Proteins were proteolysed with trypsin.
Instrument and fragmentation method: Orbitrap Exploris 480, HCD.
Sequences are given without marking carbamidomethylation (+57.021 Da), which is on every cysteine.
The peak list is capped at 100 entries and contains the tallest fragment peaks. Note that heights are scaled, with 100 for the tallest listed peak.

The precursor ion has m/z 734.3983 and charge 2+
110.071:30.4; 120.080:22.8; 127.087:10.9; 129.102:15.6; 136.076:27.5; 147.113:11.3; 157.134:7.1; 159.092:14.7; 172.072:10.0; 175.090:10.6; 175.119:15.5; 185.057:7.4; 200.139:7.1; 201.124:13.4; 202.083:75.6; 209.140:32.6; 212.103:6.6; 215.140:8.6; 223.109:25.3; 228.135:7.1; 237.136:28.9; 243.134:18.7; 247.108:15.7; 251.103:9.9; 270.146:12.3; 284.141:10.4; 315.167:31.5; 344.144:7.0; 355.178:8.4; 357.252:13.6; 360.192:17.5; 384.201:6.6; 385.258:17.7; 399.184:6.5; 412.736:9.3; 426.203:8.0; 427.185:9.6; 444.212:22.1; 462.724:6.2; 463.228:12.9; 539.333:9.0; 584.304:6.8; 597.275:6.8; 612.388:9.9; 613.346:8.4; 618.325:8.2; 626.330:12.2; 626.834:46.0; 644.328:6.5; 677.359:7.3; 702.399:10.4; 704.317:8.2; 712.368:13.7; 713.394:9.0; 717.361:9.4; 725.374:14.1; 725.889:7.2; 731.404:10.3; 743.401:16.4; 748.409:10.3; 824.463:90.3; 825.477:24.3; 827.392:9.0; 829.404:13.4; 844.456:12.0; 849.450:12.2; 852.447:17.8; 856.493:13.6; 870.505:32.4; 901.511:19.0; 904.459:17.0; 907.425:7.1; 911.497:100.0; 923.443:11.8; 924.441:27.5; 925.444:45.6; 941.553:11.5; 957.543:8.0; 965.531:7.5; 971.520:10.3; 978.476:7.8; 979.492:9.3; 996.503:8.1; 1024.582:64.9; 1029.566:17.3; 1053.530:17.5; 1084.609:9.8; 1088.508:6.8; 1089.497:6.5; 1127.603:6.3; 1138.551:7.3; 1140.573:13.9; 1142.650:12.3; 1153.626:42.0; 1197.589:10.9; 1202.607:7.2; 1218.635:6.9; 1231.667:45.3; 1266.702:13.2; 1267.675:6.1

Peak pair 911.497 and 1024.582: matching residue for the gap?
Gap 113.085: leucine or isoleucine (L/I), residue mass 113.084.

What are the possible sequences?
SNLELSPDNLPLR, confident

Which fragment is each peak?
  175.119 y1
  185.057 b2-17
  202.083 b2
  315.167 b3
  385.258 y3
  412.736 y7^2+
  426.203 b4-18
  427.185 b4-17
  444.212 b4
  612.388 y5
  644.328 b6
  725.889 prec-17^2+
  824.463 y7
  911.497 y8
  1024.582 y9
  1153.626 y10
  1266.702 y11

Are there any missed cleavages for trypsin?
None present.

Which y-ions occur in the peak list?
y1, y3, y5, y7, y8, y9, y10 and y11.